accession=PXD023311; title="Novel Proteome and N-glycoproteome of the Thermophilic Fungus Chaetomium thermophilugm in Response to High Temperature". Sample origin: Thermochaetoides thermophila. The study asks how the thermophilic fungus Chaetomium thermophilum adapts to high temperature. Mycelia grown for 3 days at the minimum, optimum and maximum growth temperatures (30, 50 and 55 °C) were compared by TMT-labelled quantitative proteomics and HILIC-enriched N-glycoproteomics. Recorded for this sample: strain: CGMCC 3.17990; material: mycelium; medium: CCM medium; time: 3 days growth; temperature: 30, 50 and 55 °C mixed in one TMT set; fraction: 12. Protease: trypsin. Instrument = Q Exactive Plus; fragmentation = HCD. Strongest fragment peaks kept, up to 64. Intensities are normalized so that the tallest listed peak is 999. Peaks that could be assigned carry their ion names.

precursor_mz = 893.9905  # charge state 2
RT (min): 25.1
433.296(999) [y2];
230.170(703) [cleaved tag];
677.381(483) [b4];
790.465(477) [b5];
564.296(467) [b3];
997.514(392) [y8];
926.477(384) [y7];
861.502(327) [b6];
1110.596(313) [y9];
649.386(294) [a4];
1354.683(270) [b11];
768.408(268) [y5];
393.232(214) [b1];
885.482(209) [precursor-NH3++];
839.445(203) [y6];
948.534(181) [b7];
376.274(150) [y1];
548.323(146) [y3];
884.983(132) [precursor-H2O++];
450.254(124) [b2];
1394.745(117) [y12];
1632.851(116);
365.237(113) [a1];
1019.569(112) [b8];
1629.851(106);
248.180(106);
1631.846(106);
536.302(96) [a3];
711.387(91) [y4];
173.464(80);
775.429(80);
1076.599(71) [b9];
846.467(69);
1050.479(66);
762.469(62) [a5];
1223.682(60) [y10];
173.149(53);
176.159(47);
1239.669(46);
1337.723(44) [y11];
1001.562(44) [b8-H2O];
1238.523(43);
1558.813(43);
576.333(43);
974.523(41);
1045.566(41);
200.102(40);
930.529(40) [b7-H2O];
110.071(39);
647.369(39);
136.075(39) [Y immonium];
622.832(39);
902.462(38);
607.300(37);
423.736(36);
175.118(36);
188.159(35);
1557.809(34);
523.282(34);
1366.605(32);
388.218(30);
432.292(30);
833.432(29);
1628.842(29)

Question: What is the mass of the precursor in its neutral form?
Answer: Computed: 1785.966 Da. Method: (m/z − 1.00728) × 2.

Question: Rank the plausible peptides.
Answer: [TMT6plex]-YGNILASAGYDGK[TMT6plex]
Chance of being right: 0.99

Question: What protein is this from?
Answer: Protein transport protein SEC13 (SEC13, G0SA60, Chaetomium thermophilum), residues 74 to 86.

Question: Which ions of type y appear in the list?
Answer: y1, y2, y3, y4, y5, y6, y7, y8, y9, y10, y11 and y12.

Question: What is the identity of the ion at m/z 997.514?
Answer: Ion: y8. m/z: 997.514. Corresponds to the last 8 residues (ASAGYDGK), charge 1+.